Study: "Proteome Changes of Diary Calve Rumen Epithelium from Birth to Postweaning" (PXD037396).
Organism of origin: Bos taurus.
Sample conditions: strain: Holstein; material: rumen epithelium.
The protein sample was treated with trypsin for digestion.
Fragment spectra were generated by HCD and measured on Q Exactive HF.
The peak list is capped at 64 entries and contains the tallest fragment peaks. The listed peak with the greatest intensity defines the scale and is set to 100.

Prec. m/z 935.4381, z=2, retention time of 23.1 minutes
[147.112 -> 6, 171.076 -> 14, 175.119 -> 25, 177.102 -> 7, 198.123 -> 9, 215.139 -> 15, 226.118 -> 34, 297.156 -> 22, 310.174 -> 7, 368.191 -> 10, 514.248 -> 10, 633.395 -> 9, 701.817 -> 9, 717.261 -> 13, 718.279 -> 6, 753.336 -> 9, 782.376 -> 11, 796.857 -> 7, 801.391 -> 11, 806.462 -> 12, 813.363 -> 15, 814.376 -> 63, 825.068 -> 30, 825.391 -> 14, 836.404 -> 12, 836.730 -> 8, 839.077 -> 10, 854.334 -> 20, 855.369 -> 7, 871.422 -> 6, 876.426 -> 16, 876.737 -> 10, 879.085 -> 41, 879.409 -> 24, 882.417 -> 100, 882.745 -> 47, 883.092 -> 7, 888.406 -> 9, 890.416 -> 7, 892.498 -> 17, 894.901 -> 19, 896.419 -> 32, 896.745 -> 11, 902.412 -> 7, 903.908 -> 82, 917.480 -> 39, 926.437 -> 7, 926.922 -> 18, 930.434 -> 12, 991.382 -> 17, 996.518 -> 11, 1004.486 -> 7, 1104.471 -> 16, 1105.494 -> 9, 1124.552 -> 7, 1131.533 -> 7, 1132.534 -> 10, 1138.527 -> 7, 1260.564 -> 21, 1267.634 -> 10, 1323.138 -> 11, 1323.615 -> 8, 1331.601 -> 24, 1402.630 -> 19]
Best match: ELPQAAGVLHHC[+57.0215]C[+57.0215]SYK - 99%
Elemental formula: C80H124N24O24S2
Calculated monoisotopic mass: 1868.8662 Da
Share of listed intensity explained: 26%
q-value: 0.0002
Measured neutral mass: 1868.862 Da
Order not shown by the fragments: E1-L2, P3-Q4, G7-V8, C12-S14
Annotated peaks:
[147.112 -> 6 y1, 171.076 -> 14 unknown, 175.119 -> 25 unknown, 177.102 -> 7 unknown, 198.123 -> 9 unknown, 215.139 -> 15 a2, 226.118 -> 34 unknown, 297.156 -> 22 internal-PQA, 310.174 -> 7 y2, 368.191 -> 10 internal-PQAA, 514.248 -> 10 unknown, 633.395 -> 9 unknown, 701.817 -> 9 y12^2, 717.261 -> 13 y5, 718.279 -> 6 unknown, 753.336 -> 9 unknown, 782.376 -> 11 unknown, 796.857 -> 7 unknown, 801.391 -> 11 unknown, 806.462 -> 12 unknown, 813.363 -> 15 unknown, 814.376 -> 63 y14^2, 825.068 -> 30 unknown, 825.391 -> 14 unknown, 836.404 -> 12 unknown, 836.730 -> 8 unknown, 839.077 -> 10 unknown, 854.334 -> 20 y6, 855.369 -> 7 unknown, 871.422 -> 6 unknown, 876.426 -> 16 unknown, 876.737 -> 10 unknown, 879.085 -> 41 unknown, 879.409 -> 24 unknown, 882.417 -> 100 unknown, 882.745 -> 47 unknown, 883.092 -> 7 unknown, 888.406 -> 9 unknown, 890.416 -> 7 unknown, 892.498 -> 17 unknown, 894.901 -> 19 unknown, 896.419 -> 32 unknown, 896.745 -> 11 unknown, 902.412 -> 7 unknown, 903.908 -> 82 unknown, 917.480 -> 39 unknown, 926.437 -> 7 prec-H2O^2, 926.922 -> 18 prec-NH3^2, 930.434 -> 12 unknown, 991.382 -> 17 y7, 996.518 -> 11 unknown, 1004.486 -> 7 unknown, 1104.471 -> 16 y8, 1105.494 -> 9 unknown, 1124.552 -> 7 unknown, 1131.533 -> 7 unknown, 1132.534 -> 10 unknown, 1138.527 -> 7 unknown, 1260.564 -> 21 y10, 1267.634 -> 10 unknown, 1323.138 -> 11 unknown, 1323.615 -> 8 unknown, 1331.601 -> 24 y11, 1402.630 -> 19 y12]